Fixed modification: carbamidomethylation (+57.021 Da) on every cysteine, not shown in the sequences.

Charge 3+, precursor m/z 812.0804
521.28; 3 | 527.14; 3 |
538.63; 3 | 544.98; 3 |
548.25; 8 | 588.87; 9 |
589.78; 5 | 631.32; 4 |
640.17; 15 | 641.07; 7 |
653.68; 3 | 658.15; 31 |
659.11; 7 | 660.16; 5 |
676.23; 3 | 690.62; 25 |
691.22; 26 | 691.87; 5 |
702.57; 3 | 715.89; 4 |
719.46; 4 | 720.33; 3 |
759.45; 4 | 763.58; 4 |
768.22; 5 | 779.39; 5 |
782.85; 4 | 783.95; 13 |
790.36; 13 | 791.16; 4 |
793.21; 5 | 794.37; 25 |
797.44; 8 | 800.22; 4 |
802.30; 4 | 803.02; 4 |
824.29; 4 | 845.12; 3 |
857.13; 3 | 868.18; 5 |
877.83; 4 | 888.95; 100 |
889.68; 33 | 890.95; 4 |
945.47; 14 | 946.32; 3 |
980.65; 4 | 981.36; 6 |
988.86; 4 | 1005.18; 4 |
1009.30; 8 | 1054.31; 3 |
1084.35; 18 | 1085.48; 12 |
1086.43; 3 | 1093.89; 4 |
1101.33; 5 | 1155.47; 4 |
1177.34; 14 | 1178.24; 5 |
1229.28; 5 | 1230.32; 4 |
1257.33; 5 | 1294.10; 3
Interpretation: SDLGTALPIEIM[+15.9949]PAGEFQPLYR (strong, 90%)
Elemental formula: C110H172N26O34S
Calculated mass: 2433.2250 Da
Precursor mass error: -2.3 ppm
Intensity explained: 42%
Backbone bonds with an ion: 7 of 21
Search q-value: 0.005
Taxon: Ceratopteris richardii
Order taken from the database: S1-A6, P8-I9, E10-M12, P13-A14, G15-F17, P19-R22
Fragment ions: [(544.98, "b6"), (548.25, "y4"), (640.17, "b7-H2O"), (641.07, "b7-H2O isotope"), (658.15, "b7"), (659.11, "b7 isotope"), (676.23, "y5"), (783.95, "y13++"), (868.18, "b9"), (888.95, "y15++"), (945.47, "y16++"), (1009.30, "y8"), (1177.34, "y10"), (1178.24, "y10 isotope"), (1257.33, "b12")]

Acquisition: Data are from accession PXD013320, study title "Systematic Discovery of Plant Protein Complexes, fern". The sample analysed here came from Ceratopteris richardii. Sample conditions: run type: fraction series; material: frond extract; extract: native extract, size exclusion chromatography. The proteins had been digested by trypsin. The instrument was Orbitrap Fusion. MS2 resolution: low (0.5 m/z tolerance).